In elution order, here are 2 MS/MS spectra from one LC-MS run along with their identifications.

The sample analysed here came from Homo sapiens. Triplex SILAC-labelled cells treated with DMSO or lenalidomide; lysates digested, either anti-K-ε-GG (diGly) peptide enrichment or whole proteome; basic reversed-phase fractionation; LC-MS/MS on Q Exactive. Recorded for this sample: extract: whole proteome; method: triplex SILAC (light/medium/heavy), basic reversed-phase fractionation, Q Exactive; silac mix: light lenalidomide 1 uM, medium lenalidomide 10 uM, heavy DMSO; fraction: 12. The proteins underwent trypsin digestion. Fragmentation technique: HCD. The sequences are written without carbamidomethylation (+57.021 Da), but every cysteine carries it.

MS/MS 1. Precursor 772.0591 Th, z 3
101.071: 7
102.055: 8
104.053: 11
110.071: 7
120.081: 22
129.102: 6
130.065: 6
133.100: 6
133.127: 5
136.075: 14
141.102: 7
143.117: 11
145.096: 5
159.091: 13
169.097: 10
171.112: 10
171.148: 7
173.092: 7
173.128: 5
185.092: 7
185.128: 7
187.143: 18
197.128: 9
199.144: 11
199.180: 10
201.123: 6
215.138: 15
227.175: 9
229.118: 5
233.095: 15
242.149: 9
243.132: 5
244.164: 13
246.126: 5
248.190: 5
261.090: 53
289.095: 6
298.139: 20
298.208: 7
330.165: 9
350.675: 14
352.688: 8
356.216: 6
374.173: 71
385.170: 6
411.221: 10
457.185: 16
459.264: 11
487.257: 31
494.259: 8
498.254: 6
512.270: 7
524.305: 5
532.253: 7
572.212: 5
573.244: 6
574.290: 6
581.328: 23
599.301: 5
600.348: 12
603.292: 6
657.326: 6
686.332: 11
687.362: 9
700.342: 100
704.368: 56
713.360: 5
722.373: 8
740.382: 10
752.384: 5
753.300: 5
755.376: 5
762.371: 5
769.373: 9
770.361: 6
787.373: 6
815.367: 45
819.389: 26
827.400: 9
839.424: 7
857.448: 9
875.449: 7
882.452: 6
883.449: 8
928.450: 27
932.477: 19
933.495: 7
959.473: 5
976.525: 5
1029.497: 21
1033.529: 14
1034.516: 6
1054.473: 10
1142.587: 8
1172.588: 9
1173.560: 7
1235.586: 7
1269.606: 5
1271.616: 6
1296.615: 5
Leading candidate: MELILSTSPAELTLDPACQPK
Assignment confidence: 99%
PTMs: only the fixed ones | Backbone bonds with an ion: 15 of 20
Matched peaks: 700.34 (y6+) | 374.17 (b3+) | 261.09 (b2+) | 815.37 (y7+) | 487.26 (b4+) | 928.45 (y8+) | 1029.50 (y9+) | 298.14 (internal PAE) | 457.19 (internal PACQ) | 233.10 (a2+) | 350.68 (y6++) | 244.16 (y2+) | 600.35 (b5+) | 104.05 (imm. M) | 459.26 (a4+) | 411.22 (internal PAEL) | 1172.59 (b11+) | 330.17 (internal TLD) | 857.45 (b8-H2O+) | 687.36 (b6+) | 1142.59 (y10+) | 102.06 (imm. E) | 532.25 (y4+) | 875.45 (b8+) | 512.27 (internal PAELT) | 101.07 (imm. Q) | 356.22 (internal ELI) | 1271.62 (y11+) | 129.10 (y1-H2O+) | 603.29 (y5+) | 385.17 (internal SPAE) | 755.38 (y14-NH3++)

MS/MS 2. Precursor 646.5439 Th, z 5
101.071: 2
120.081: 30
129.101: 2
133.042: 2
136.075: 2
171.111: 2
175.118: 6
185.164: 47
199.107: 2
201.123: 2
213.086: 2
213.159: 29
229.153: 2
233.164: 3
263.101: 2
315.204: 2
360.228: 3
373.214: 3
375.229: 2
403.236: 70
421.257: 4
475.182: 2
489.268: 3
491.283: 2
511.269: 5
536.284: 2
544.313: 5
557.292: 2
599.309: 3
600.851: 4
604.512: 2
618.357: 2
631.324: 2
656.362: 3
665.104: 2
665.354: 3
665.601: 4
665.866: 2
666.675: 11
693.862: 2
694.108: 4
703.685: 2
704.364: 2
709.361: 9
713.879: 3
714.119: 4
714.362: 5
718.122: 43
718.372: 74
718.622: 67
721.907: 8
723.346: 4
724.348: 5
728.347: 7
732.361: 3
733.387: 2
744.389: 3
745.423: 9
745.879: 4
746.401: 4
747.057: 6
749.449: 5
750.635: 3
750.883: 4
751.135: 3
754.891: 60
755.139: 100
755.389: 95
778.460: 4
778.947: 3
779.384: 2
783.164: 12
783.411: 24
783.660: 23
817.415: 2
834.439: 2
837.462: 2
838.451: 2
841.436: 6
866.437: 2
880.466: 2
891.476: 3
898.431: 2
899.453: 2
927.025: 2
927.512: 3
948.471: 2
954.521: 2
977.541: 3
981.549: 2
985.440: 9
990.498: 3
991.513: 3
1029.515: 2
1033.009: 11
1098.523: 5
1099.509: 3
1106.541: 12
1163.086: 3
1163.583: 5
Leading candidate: VLFPDRYVLQGFFRPSETVGDLRDFVR
Assignment confidence: 99%
PTMs: none | Backbone bonds with an ion: 14 of 26
Matched peaks: 718.37 (b18+++) | 403.24 (y6++) | 185.16 (a2+) | 120.08 (imm. F) | 213.16 (b2+) | 783.41 (b13-NH3++) | 666.68 (y17+++) | 709.36 (y18+++) | 175.12 (y1+) | 747.06 (y19+++) | 745.88 (y13++) | 421.26 (y3+) | 990.50 (y17-H2O++) | 489.27 (y8++) | 891.48 (b7+) | 360.23 (b3+) | 136.08 (imm. Y) | 834.44 (y21+++) | 101.07 (imm. Q) | 536.28 (y4+)